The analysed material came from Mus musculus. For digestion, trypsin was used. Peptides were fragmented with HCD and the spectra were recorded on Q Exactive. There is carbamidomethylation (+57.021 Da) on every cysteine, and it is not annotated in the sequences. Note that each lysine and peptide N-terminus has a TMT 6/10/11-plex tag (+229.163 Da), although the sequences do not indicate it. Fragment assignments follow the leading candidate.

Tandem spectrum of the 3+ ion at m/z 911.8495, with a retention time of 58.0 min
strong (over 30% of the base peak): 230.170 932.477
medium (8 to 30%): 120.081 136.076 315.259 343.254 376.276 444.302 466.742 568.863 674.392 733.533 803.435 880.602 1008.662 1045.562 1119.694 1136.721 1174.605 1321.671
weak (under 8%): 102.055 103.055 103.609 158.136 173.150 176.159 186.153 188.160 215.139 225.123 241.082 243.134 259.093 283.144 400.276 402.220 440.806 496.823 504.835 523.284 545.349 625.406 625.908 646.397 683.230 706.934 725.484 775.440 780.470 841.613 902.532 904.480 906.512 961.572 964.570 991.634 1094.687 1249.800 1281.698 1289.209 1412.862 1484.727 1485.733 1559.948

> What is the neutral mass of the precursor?
(m/z − 1.00728) × 3 = 2732.527 Da.

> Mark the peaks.
376.276 = y(1) +K, 733.533 = y(2) +K, 880.602 = y(3) +F, 440.806 = y(3)²⁺, 1008.662 = y(4) +Q, 504.835 = y(4)²⁺, 1136.721 = y(5) +Q, 568.863 = y(5)²⁺, 1249.800 = y(6) +I, 625.406 = y(6)²⁺, 1412.862 = y(7) +Y, 706.934 = y(7)²⁺, 1559.948 = y(8) +F, 780.470 = y(8)²⁺, 343.254 = b(1) +I, 444.302 = b(2) +T, 545.349 = b(3) +T, 674.392 = b(4) +E, 803.435 = b(5) +E, 932.477 = b(6) +E, 1045.562 = b(7) +I, 1174.605 = b(8) +E, 1321.671 = b(9) +F, 1484.727 = b(10) +Y, 991.634 = y(4)-NH3, 1119.694 = y(5)-NH3, 315.259 = a(1), 646.397 = a(4), 775.440 = a(5), 904.480 = a(6), 215.139 = internal EI-CO, 225.123 = internal EI-H2O, 241.082 = internal EE-H2O, 243.134 = internal EI, 259.093 = internal EE, 102.055 = immonium E, 120.081 = immonium F, 136.076 = immonium Y, 230.170 = intact tag, 625.908 = y(6)²⁺ 13C

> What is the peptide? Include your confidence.
  ITTEEEIEFYIQQFKK (very high, 99%)

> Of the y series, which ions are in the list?
y1, y2, y3, y4, y5, y6, y7 and y8.

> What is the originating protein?
Bifunctional epoxide hydrolase 2 (Ephx2, P34914), residues 440 to 455.

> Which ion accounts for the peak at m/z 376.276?
The identity of the m/z 376.276 peak is y(1): the last residue (K), charge 1+.

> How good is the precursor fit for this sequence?
Compared with the calculated m/z (911.8488), the error amounts to +0.8 ppm.